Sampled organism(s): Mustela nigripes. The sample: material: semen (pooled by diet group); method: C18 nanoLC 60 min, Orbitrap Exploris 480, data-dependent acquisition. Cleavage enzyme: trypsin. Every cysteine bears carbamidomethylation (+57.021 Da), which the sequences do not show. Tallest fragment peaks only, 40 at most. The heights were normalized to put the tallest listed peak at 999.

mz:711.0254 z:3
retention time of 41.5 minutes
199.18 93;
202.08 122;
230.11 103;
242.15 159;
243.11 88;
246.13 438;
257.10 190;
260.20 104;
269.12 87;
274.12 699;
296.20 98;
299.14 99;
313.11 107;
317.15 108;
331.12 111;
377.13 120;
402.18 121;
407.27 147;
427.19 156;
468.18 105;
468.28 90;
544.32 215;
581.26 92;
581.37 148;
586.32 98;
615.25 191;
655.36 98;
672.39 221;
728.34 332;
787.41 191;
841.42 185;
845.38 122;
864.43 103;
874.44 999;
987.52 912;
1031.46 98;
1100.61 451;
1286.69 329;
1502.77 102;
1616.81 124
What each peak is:
202.08,NS internal
242.15,LQ internal
243.11,QN internal
246.13,a2
260.20,y2
274.12,b2
313.11,NSE-H2O internal
331.12,NSE internal
402.18,CLQ internal
407.27,y3
468.18,SDQH internal
544.32,y4
655.36,y5-NH3
672.39,y5
787.41,y6
845.38,b7
864.43,y14-NH3^2
874.44,y7
987.52,y8
1031.46,b8
1100.61,y9
1286.69,y10
1502.77,y12
1616.81,y13
Rank 1: LCLQNSEWLLSDQHFLK
ID confidence: firm
Mods: only the fixed ones | Calculated monoisotopic mass: 2130.0568 Da | Error: -1.1 ppm | Share of listed intensity explained: 74% | Bond coverage: 12 of 16 | Order not shown by the fragments: L1-C2, L3-Q4, S6-E7, L16-K17